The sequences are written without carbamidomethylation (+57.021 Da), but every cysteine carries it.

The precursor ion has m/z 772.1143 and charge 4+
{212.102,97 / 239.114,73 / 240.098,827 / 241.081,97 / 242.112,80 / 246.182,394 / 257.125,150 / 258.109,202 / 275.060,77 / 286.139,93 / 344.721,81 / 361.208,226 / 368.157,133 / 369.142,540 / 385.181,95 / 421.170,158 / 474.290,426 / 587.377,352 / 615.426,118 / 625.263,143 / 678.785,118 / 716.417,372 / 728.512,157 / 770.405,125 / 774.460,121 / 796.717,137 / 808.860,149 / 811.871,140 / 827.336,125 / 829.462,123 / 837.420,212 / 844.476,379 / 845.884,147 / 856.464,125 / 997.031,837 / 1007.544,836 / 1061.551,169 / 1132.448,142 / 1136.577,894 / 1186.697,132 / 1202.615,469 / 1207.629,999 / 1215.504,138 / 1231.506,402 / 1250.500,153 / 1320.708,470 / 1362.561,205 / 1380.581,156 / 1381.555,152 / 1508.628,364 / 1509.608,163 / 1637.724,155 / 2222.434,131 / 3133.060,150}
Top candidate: EQEMTEMRDVMQQQLAEYQELLDVK selected as M+1, high
Calculated mass: 3083.4250 Da; Explained intensity: 63%; Backbone bonds with an ion: 14 of 24; Species: Homo sapiens; Neutral mass: 3084.428 Da (M+1 peak)
Fragment matches:
b2-H2O: 240.10
b2-NH3: 241.08
y2: 246.18
internal-QQ: 257.13
b2: 258.11
y3: 361.21
b3-H2O: 369.14
internal-QQQ: 385.18
internal-EYQ: 421.17
y4: 474.29
y5: 587.38
b10²⁺: 625.26
y6: 716.42
y7: 844.48
y8: 1007.54
b9-H2O: 1132.45
y9: 1136.58
y10: 1207.63
b10-H2O: 1231.51
y11: 1320.71
b11-H2O: 1362.56
b11: 1380.58
b12: 1508.63

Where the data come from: The sample was prepared from Homo sapiens. Experimental condition: strain: U2OS; treatment: hydroxyurea; time: 24 h; extract: His10-SUMO-2 conjugate purification (denaturing). The proteins underwent trypsin digestion. Fragment ions were generated by HCD.